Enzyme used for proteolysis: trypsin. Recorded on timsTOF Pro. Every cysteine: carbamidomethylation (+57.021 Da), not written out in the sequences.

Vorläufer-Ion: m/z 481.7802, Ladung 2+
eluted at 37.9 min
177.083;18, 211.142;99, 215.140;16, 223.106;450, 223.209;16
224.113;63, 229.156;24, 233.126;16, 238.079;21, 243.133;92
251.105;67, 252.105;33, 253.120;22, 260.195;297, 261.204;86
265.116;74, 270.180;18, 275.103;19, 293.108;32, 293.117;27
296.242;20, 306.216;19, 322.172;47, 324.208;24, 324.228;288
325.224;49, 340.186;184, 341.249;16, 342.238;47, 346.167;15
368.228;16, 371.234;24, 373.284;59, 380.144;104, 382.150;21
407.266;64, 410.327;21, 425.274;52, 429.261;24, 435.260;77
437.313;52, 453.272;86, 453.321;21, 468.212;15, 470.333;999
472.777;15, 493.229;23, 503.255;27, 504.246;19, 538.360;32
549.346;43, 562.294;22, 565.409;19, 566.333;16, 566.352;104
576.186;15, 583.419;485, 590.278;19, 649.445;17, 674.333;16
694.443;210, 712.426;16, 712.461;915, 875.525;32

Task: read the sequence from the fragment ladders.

The 2+ precursor ion, m/z 481.7802, has neutral mass 961.546 Da.

With water plus a proton (19.018) as the starting point, the y ladder from the C-terminus reads:
y2 260.195: +241.177 = a gap that could be K + L/I
y3 373.284: +113.089 = L/I
y4 470.333: +97.049 = P
y5 583.419: +113.086 = L/I
y6 712.461: +129.042 = E
y7 875.525: +163.064 = Y
Spacing between the final y ion and MH+: 87.03 = S

b ladder, read from the N-terminal end, beginning with a proton (1.007):
b2 251.105: +250.098 = a gap that could be S + Y
b3 380.144: +129.039 = E
b4 493.229: +113.085 = L/I
b5 590.278: +97.049 = P
What is left from the last b ion to MH+ less water: 354.26 = residues not identified by this step

These steps get as far as SYELPL<241.177>, leaving the gaps open. Leu and Ile weigh the same, so both are written L.

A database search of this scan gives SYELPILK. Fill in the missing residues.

LK weighs 241.179, for the gap of 241.177.
The peptide's calculated mass is 961.548 Da.

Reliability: 0.99
Peak identities:
m/z 211.14: int(LP)
m/z 215.14: int(EL-CO)
m/z 223.11: a2
m/z 243.13: int(EL)
m/z 251.11: b2
m/z 260.20: y2
m/z 324.23: int(LPI)
m/z 340.19: int(ELP)
m/z 373.28: y3
m/z 380.14: b3
m/z 429.26: y7-H2O^2+
m/z 437.31: int(LPIL)
m/z 453.27: int(ELPI)
m/z 470.33: y4
m/z 472.78: p-H2O^2+
m/z 493.23: b4
m/z 583.42: y5
m/z 590.28: b5
m/z 694.44: y6-H2O
m/z 712.46: y6
m/z 875.53: y7